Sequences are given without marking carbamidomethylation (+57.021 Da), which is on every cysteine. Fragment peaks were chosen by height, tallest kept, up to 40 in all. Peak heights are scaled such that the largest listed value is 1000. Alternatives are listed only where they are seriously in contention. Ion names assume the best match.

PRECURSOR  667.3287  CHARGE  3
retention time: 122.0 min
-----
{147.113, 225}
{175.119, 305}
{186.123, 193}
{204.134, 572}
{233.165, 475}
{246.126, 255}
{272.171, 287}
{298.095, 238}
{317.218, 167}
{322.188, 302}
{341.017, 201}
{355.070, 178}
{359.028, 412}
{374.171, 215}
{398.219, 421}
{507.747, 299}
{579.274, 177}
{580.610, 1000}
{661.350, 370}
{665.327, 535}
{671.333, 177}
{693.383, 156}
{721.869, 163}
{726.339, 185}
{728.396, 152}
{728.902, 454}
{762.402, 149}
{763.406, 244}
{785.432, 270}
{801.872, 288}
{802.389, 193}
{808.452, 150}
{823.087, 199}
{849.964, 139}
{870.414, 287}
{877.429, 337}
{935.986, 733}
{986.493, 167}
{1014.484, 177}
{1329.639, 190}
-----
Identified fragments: 147.113 y1+; 204.134 y2+; 317.218 y3+; 762.402 y7+; 877.429 y8+; 1014.484 y9+; 507.747 y9++; 1329.639 y12+; 665.327 y12++; 721.869 y13++; 870.414 y15++; 580.610 y15+++; 398.219 b3+; 671.333 b5+; 986.493 b8+; 186.123 y2-H2O+; 233.165 a2+
Assignment: FLHCLPAFHDDQTTLGK
Chance of being right: 0.99
PTMs: only the fixed ones
Elemental formula: C90H134N24O26S
Precursor error: +1.0 ppm
Share of listed intensity explained: 48%
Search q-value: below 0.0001
Neutral mass: 1998.964 Da
Residues the ladder does not order: F1-L2, P6-F8, D11-T14

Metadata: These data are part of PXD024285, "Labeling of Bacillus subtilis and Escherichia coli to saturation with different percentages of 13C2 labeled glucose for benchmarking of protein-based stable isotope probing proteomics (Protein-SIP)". Organisms in this study: Escherichia coli and Bacillus subtilis subsp. subtilis 6051-HGW. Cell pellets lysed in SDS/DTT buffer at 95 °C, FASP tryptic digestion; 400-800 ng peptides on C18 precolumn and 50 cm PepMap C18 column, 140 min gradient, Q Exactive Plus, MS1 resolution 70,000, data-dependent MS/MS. The sample: strain: K12; material: cells; medium: M9 minimal medium with glucose; treatment: glucose-2-13C labeling; dose: 0% 13C2 glucose (natural abundance). Peptides were produced with trypsin as the protease. Precursors were fragmented using HCD; instrument: Q Exactive Plus.